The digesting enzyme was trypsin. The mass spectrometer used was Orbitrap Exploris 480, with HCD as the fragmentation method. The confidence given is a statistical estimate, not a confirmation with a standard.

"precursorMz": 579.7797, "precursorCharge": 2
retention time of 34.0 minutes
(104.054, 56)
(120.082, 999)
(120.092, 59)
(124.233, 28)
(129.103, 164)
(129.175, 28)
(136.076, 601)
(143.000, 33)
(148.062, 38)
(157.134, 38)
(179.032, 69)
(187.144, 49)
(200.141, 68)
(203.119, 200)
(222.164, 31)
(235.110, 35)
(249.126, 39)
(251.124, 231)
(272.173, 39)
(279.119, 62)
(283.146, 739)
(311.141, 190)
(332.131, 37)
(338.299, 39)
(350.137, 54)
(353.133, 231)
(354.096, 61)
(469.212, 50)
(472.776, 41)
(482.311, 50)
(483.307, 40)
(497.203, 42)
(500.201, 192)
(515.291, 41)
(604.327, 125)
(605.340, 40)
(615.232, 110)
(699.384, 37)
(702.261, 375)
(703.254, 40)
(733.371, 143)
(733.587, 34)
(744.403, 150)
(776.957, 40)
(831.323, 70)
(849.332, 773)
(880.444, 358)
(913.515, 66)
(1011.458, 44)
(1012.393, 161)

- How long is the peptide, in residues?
  9 residues long.

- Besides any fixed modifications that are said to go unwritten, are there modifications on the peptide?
  No, there is none to report.

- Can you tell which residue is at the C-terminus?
  Arginine, symbol R.

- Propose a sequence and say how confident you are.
  FMFEMANIR
Posterior probability: 99%
Could also be: none

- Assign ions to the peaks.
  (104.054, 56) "imm(M)"
(120.082, 999) "imm(F)"
(120.092, 59) "n/a"
(124.233, 28) "n/a"
(129.103, 164) "n/a"
(129.175, 28) "n/a"
(136.076, 601) "n/a"
(143.000, 33) "n/a"
(148.062, 38) "n/a"
(157.134, 38) "n/a"
(179.032, 69) "n/a"
(187.144, 49) "n/a"
(200.141, 68) "n/a"
(203.119, 200) "n/a"
(222.164, 31) "n/a"
(235.110, 35) "n/a"
(249.126, 39) "n/a"
(251.124, 231) "a2"
(272.173, 39) "n/a"
(279.119, 62) "b2"
(283.146, 739) "n/a"
(311.141, 190) "n/a"
(332.131, 37) "int EMA"
(338.299, 39) "n/a"
(350.137, 54) "n/a"
(353.133, 231) "n/a"
(354.096, 61) "n/a"
(469.212, 50) "n/a"
(472.776, 41) "n/a"
(482.311, 50) "n/a"
(483.307, 40) "n/a"
(497.203, 42) "n/a"
(500.201, 192) "n/a"
(515.291, 41) "n/a"
(604.327, 125) "y5"
(605.340, 40) "n/a"
(615.232, 110) "n/a"
(699.384, 37) "n/a"
(702.261, 375) "n/a"
(703.254, 40) "n/a"
(733.371, 143) "y6"
(733.587, 34) "n/a"
(744.403, 150) "n/a"
(776.957, 40) "n/a"
(831.323, 70) "n/a"
(849.332, 773) "n/a"
(880.444, 358) "y7"
(913.515, 66) "n/a"
(1011.458, 44) "n/a"
(1012.393, 161) "n/a"

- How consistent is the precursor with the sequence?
  m/z calculated: 579.7754. Resulting error: +7.5 ppm.

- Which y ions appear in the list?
  y5, y6 and y7.

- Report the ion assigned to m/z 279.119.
  It is b2 at m/z 279.119: the first 2 residues (FM), charge 1+.

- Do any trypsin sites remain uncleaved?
  No, none.